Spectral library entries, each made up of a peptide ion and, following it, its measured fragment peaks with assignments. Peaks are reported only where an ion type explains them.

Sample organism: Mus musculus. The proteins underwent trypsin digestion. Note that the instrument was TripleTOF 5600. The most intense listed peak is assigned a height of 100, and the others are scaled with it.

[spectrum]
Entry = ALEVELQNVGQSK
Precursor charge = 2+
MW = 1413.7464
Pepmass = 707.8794
Mz=157.134; I=85; label=a2+
Mz=185.129; I=67; label=b2+
Mz=201.124; I=33; label=internal EV-CO
Mz=229.120; I=41; label=internal EV
Mz=234.144; I=36; label=y2+
Mz=242.151; I=22; label=internal LQ
Mz=243.137; I=25; label=internal LE
Mz=314.171; I=100; label=b3+
Mz=340.149; I=32; label=internal EVE-H2O
Mz=342.204; I=23; label=internal LEV
Mz=345.179; I=16; label=y3-NH3+
Mz=358.163; I=30; label=internal EVE
Mz=419.231; I=91; label=y4+
Mz=518.297; I=48; label=y5+
Mz=542.290; I=16; label=b5+
Mz=615.307; I=23; label=y6-NH3+
Mz=632.330; I=74; label=y6+
Mz=743.355; I=30; label=y7-NH3+
Mz=760.398; I=29; label=y7+
Mz=873.472; I=39; label=y8+
Mz=1002.507; I=70; label=y9+
Mz=1101.595; I=44; label=y10+
Mz=1212.615; I=26; label=y11-H2O+
Mz=1230.647; I=21; label=y11+
ID confidence: firm

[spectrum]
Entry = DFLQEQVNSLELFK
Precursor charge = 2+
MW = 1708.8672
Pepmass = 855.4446
Mz=120.081; I=60; label=immonium F
Mz=147.115; I=21; label=y1+
Mz=235.110; I=100; label=a2+
Mz=240.099; I=22; label=internal QE-H2O
Mz=258.109; I=46; label=internal QE
Mz=263.102; I=80; label=b2+
Mz=294.183; I=57; label=y2+
Mz=315.169; I=26; label=internal NSL
Mz=376.184; I=54; label=b3+
Mz=407.263; I=28; label=y3+
Mz=736.425; I=23; label=y6+
Mz=850.484; I=43; label=y7+
Mz=949.529; I=40; label=y8+
Mz=1206.639; I=49; label=y10+
Mz=1317.669; I=25; label=y11-NH3+
Mz=1334.689; I=22; label=y11+
ID confidence: firm